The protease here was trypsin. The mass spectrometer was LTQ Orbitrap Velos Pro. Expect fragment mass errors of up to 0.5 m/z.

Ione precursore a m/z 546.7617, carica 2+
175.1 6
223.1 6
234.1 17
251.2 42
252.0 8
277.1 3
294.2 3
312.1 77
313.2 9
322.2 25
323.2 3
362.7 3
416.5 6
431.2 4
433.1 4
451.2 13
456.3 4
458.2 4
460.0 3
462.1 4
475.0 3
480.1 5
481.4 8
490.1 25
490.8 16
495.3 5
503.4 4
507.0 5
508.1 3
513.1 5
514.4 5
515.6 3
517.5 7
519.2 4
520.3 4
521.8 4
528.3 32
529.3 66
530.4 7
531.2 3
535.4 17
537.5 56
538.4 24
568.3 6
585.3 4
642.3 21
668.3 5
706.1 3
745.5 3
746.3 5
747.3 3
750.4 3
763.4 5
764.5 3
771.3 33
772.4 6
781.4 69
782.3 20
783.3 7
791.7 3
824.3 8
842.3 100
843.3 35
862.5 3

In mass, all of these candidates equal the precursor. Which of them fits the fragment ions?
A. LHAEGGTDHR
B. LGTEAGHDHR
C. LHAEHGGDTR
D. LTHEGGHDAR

A - LHAEGGTDHR. Matched fragment ions of the b and y series: 14 for A, 7 for B, 11 for C and 5 for D.

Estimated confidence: very high
Labelled peaks:
175.1,y1
223.1,a2
234.1,b2-NH3
251.2,b2
312.1,y2
322.2,b3
433.1,b4-H2O
451.2,b4
490.1,b5-H2O or y9++
528.3,y4
537.5,precursor-H2O++
568.3,y5-NH3
585.3,y5
642.3,y6
763.4,b8-H2O
764.5,b8-H2O isotope
771.3,y7
772.4,y7 isotope
781.4,b8
782.3,b8 isotope
824.3,y8-H2O
842.3,y8
843.3,y8 isotope